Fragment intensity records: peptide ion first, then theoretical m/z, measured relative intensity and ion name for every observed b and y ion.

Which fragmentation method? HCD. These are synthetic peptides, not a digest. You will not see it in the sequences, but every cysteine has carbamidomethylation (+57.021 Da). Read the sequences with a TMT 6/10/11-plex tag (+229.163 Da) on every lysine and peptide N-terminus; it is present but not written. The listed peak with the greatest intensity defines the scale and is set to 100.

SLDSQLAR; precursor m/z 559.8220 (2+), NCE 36
[175.119,100] <y1>
[246.156,7] <y2>
[317.202,16] <b1>
[359.240,3] <y3>
[430.286,10] <b2>
[487.299,5] <y4>
[545.313,88] <b3>
[574.331,98] <y5>
[632.345,21] <b4>
[689.358,13] <y6>
[760.404,86] <b5>
[802.442,14] <y7>
[873.488,37] <b6>
[944.525,27] <b7>

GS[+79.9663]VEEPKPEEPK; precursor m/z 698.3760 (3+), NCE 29
[287.192,6] <b1>
[376.276,28] <y1>
[454.190,7] <b2>
[473.328,43] <y2>
[593.366,13] <y6++>
[602.371,10] <y3>
[641.892,100] <y7++>
[682.301,8] <b4>
[706.414,19] <y8++>
[746.378,4] <b9++>
[770.935,17] <y9++>
[810.900,14] <b10++>
[811.344,18] <b5>
[820.469,19] <y10++>
[828.466,37] <y5>

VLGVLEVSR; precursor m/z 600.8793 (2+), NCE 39
[175.119,85] <y1>
[262.151,13] <y2>
[329.239,100] <b1>
[361.219,59] <y3>
[442.323,30] <b2>
[490.262,7] <y4>
[499.344,30] <b3>
[598.413,66] <b4>
[603.346,10] <y5>
[702.414,4] <y6>
[711.497,34] <b5>
[759.436,31] <y7>
[840.539,54] <b6>
[872.520,52] <y8>
[939.608,10] <b7>
[1026.640,10] <b8>

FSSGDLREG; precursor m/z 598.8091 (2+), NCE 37
[361.183,4] <y3>
[377.239,11] <b1>
[464.271,6] <b2>
[474.267,100] <y4>
[496.772,9] <b7++>
[551.303,6] <b3>
[608.324,7] <b4>
[723.351,71] <b5>
[820.380,5] <y8>
[836.435,4] <b6>

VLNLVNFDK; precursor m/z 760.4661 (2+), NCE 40
[329.239,100] <b1>
[376.276,94] <y1>
[442.323,44] <b2>
[491.303,19] <y2>
[556.366,82] <b3>
[638.371,18] <y3>
[669.450,54] <b4>
[752.414,38] <y4>
[768.518,24] <b5>
[851.482,23] <y5>
[964.567,10] <y6>
[1078.609,10] <y7>
[1191.693,9] <y8>

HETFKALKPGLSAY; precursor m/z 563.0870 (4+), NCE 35
[182.081,35] <y1>
[253.118,8] <y2>
[299.163,4] <b3++>
[340.150,1] <y3>
[367.887,9] <b5+++>
[372.698,2] <b4++>
[391.566,12] <b6+++>
[429.260,1] <b7+++>
[548.346,100] <b8+++>
[551.326,4] <b5++>
[586.845,4] <b6++>
[597.319,4] <b3>
[599.705,16] <b10+++>
[607.309,7] <y6>
[637.399,22] <b11+++>
[643.387,8] <b7++>
[666.410,38] <b12+++>
[690.089,11] <b13+++>
[822.016,2] <b8++>

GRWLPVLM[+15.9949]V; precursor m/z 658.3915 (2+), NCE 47
[118.086,6] <y1>
[265.122,12] <y2>
[287.192,4] <b1>
[371.732,37] <b4++>
[420.258,100] <b5++>
[443.293,36] <b2>
[469.792,51] <b6++>
[526.334,16] <b7++>
[629.372,14] <b3>
[742.456,15] <b4>
[839.509,11] <b5>
[938.577,19] <b6>

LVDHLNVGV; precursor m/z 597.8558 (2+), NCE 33
[175.108,1] <y2>
[274.176,2] <y3>
[343.254,1] <b1>
[347.708,36] <b4++>
[388.219,2] <y4>
[404.250,22] <b5++>
[442.323,2] <b2>
[461.271,100] <b6++>
[510.806,18] <b7++>
[539.316,11] <b8++>
[557.350,14] <b3>
[694.409,14] <b4>
[807.493,4] <b5>
[921.536,1] <b6>

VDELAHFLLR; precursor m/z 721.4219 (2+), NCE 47
[175.119,46] <y1>
[288.203,8] <y2>
[329.239,11] <b1>
[401.287,6] <y3>
[444.266,35] <b2>
[447.748,13] <b6++>
[521.282,1] <b7++>
[548.355,8] <y4>
[573.308,52] <b3>
[685.414,9] <y5>
[686.392,56] <b4>
[756.452,8] <y6>
[757.429,100] <b5>
[869.536,7] <y7>
[894.488,7] <b6>
[998.578,13] <y8>
[1041.557,1] <b7>
[1113.605,5] <y9>

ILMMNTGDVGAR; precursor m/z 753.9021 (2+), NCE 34
[175.119,21] <y1>
[246.156,1] <y2>
[303.178,5] <y3>
[343.254,47] <b1>
[402.246,100] <y4>
[456.338,26] <b2>
[517.273,1] <y5>
[574.294,3] <y6>
[587.379,15] <b3>
[675.342,3] <y7>
[718.419,7] <b4>
[789.385,5] <y8>
[832.462,5] <b5>
[920.425,6] <y9>
[933.510,2] <b6>
[990.531,1] <b7>
[1051.466,10] <y10>
[1105.558,23] <b8>
[1164.550,18] <y11>
[1204.627,2] <b9>
[1261.648,2] <b10>
[1332.685,2] <b11>

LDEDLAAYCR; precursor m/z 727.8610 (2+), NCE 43
[175.119,52] <y1>
[335.150,12] <y2>
[343.254,17] <b1>
[458.281,39] <b2>
[498.213,8] <y3>
[569.250,9] <y4>
[587.324,12] <b3>
[640.287,15] <y5>
[702.351,100] <b4>
[753.371,62] <y6>
[815.435,41] <b5>
[868.398,9] <y7>
[886.472,39] <b6>
[957.509,18] <b7>
[997.441,19] <y8>
[1112.468,9] <y9>
[1120.572,2] <b8>